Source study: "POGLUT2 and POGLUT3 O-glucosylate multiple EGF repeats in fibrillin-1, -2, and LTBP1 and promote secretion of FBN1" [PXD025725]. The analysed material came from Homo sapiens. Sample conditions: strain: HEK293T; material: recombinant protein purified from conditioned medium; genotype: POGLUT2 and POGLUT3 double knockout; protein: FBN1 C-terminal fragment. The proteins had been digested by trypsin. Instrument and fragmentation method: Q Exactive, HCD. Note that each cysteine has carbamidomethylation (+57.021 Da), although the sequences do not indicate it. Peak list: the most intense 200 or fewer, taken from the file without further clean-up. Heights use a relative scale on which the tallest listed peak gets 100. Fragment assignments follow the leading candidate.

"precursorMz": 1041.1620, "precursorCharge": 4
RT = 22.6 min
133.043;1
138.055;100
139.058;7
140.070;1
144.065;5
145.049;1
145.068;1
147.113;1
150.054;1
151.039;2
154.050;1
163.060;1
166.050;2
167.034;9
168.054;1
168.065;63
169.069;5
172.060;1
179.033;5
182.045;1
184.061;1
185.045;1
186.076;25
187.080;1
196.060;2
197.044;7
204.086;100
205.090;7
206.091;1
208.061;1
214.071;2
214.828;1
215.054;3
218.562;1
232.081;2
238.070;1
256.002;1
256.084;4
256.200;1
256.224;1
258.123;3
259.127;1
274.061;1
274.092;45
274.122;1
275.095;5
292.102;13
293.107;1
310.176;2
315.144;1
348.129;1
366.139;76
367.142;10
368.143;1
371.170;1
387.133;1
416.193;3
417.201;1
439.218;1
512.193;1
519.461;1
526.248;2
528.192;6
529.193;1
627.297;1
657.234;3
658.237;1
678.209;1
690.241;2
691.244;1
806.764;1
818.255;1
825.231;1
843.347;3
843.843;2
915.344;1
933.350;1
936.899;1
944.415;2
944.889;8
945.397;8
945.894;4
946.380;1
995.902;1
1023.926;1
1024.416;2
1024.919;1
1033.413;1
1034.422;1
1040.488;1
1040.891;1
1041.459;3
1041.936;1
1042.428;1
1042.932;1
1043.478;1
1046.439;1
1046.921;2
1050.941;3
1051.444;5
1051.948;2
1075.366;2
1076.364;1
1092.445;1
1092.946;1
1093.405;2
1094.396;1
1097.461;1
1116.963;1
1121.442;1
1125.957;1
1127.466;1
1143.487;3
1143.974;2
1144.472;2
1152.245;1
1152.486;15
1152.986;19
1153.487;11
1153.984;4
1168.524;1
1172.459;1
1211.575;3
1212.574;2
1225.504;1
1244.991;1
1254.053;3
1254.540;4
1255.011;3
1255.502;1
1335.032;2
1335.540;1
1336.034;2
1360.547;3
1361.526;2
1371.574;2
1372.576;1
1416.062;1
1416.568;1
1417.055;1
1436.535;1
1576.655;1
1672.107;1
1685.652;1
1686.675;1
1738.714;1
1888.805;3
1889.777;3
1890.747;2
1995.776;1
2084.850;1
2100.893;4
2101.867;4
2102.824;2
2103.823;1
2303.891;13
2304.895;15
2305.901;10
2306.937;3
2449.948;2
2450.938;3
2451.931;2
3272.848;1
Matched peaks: 310.176 is y2, 526.248 is y4, 627.297 is y5, 843.347 is y14²⁺, 258.123 is b2, 416.193 is b4, 1360.547 is b12, 138.055 is ox HexNAc fragment, 144.065 is ox HexNAc fragment, 168.065 is ox HexNAc-2H2O, 186.076 is ox HexNAc-H2O, 204.086 is ox HexNAc, 366.139 is ox HexHexNAc, 528.192 is ox Hex2HexNAc, 1050.941 is Y0²⁺, 1152.486 is Y1²⁺, 2100.893 is Y0, 387.133 is PCE internal, 133.043 is imm. C(cam), 139.058 is ox HexNAc fragment isotope, 145.068 is ox HexNAc fragment isotope, 169.069 is ox HexNAc-2H2O isotope, 187.080 is ox HexNAc-H2O isotope, 205.090 is ox HexNAc isotope, 206.091 is ox HexNAc 2nd isotope, 259.127 is b2 isotope, 367.142 is ox HexHexNAc isotope, 368.143 is ox HexHexNAc 2nd isotope, 529.193 is ox Hex2HexNAc isotope, 843.843 is y14²⁺ isotope, 1051.444 is Y0²⁺ isotope, 1051.948 is Y0²⁺ 2nd isotope, 1152.986 is Y1²⁺ isotope, 1153.487 is Y1²⁺ 2nd isotope, 1153.984 is Y1²⁺ 3rd isotope
First choice: AWGTPCEMCPAVNTSEYK plus an N-glycan near 2061 Da; its composition is open, 0.90
Measured neutral mass: 4160.619 Da